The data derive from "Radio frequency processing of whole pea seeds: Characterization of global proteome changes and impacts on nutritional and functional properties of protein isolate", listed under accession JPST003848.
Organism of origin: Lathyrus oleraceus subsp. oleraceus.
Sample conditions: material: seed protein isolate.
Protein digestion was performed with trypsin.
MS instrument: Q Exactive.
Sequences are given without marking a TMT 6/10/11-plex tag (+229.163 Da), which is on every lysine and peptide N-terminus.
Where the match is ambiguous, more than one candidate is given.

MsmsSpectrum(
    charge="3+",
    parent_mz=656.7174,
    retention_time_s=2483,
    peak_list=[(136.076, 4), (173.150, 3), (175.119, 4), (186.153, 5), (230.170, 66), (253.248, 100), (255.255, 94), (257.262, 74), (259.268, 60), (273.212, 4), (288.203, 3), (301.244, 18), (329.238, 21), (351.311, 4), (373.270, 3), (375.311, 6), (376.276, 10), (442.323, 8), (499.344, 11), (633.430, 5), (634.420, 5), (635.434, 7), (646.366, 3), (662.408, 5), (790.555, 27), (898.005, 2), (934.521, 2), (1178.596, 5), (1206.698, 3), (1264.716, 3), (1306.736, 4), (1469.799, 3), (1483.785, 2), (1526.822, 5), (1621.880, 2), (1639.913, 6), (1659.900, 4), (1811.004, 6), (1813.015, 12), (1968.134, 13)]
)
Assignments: 376.276 = y1, 790.555 = y3, 1306.736 = y8, 1469.799 = y9, 1526.822 = y10, 1639.913 = y11, 329.238 = b1, 442.323 = b2, 499.344 = b3, 662.408 = b4, 934.521 = b7, 1178.596 = b9, 301.244 = a1, 1968.134 = precursor, 136.076 = Imm-Y, 230.170 = tag ion
Sequence: VLGYTGNEDGKK, 99%
Modified residues: only the fixed ones | Intensity explained: 34% | Bond coverage: 7 of 11 | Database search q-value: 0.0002 | Source protein: Protein disulfide-isomerase (KIW84_057702, A0A9D4X3V5) | Order taken from the database: T5-N7, E8-D9, G10-K11